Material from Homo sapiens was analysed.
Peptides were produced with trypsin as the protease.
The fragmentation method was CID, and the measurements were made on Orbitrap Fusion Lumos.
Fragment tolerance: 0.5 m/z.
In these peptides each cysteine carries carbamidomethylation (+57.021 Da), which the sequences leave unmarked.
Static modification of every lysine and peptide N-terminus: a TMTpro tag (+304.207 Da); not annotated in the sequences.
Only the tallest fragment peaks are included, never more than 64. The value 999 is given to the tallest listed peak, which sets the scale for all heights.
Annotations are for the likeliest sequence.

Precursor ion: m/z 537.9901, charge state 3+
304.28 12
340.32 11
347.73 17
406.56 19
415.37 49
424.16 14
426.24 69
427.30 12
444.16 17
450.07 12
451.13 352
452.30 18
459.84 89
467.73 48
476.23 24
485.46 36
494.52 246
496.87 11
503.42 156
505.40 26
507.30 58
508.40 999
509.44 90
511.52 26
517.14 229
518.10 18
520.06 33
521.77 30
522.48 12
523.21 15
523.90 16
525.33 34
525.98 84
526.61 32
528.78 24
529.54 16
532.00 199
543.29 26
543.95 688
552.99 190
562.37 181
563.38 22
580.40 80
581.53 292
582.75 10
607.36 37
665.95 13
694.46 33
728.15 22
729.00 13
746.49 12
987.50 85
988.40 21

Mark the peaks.
y2 at 508.40; b9-H2O 2+ at 543.95; y1 or b7-H2O 2+ at 451.13; b10 2+ at 581.53; b8-H2O 2+ at 494.52; parent-H2O 3+ at 532.00; b9 2+ at 552.99; b3 at 562.37; b8 2+ at 503.42; y2 13C at 509.44; b7 2+ at 459.84; b8-H2O at 987.50; y8 2+ at 525.98; b6-H2O 2+ at 415.37; y3 at 607.36; y4 at 694.46; b3 13C at 563.38; b8-H2O 13C at 988.40; b5 at 746.49

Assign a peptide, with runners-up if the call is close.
{"TGVPSTASVGK": 0.99}

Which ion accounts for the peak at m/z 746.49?
Ion: b5. m/z: 746.49. Corresponds to the first 5 residues (TGVPS), charge 1+.

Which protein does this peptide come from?
Protein ITPRID2 (ITPRID2, P28290), residues 1127 to 1137.